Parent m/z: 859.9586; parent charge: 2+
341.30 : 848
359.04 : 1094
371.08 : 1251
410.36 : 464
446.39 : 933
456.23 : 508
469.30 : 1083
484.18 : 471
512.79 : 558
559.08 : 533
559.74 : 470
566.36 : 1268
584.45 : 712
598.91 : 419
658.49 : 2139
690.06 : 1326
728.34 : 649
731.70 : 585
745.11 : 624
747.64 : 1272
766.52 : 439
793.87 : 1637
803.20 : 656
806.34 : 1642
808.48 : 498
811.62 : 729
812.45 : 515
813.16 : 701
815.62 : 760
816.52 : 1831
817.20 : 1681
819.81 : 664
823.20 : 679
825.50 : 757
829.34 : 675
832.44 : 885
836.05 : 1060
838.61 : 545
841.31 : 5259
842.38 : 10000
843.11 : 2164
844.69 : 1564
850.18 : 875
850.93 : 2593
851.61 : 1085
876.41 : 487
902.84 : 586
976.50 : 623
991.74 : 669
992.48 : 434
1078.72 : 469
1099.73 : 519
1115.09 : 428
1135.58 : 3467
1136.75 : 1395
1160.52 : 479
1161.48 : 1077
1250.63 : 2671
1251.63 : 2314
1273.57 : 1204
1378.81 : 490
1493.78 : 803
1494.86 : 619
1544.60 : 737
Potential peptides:
- PQDKDGSFSVVITGLR, probability 99%
Modifications: none
Share of listed intensity explained: 39%
Bond coverage: 11 of 15
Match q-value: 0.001
Protein: Polymeric immunoglobulin receptor (PIGR, P01833)
Position in protein: 301-316
Taxon: Homo sapiens
Termini: one end was not made by the enzyme
Order not fixed by the main ion series: S9-V10, T13-R16
Annotated peaks:
341.30 → b(3)
446.39 → y(4)
469.30 → b(4)
566.36 → b(5)-H2O
584.45 → b(5)
658.49 → y(6)
690.06 → y(13)^2+
728.34 → b(7)
747.64 → y(14)^2+
811.62 → y(15)^2+
844.69 → y(8)
850.93 → p-H2O^2+
991.74 → y(9)
1078.72 → y(10)
1135.58 → y(11)
1136.75 → y(11) isotope
1160.52 → b(11)
1250.63 → y(12)
1251.63 → y(12) isotope
1273.57 → b(12)
1378.81 → y(13)
1493.78 → y(14)
1494.86 → y(14) isotope

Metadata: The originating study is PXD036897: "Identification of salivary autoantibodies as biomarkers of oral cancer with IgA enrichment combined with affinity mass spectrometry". Species sampled: Homo sapiens. The study looks for salivary IgA autoantibodies that could serve as biomarkers of oral cavity squamous cell carcinoma. Pooled saliva IgA from healthy people, early-stage patients and late-stage patients was purified on peptide M beads and used to immunoprecipitate antigens from mixed OSCC cell-line lysates. Each pull-down was run on SDS-PAGE, and each lane was cut into 10 fractions for LC-MS/MS and spectral counting. The sample: run type: fraction series; strain: OECM-1 and SCC4 cell lysate (mixed); material: antigens immunoprecipitated with salivary IgA; treatment: pull-down with pooled salivary IgA (peptide M beads); extract: SDS-PAGE in-gel tryptic digest; fraction: gel slice 04. Protein digestion was performed with trypsin. MS/MS on LTQ Orbitrap XL, fragmentation by CID. MS2 resolution: low (0.5 m/z tolerance).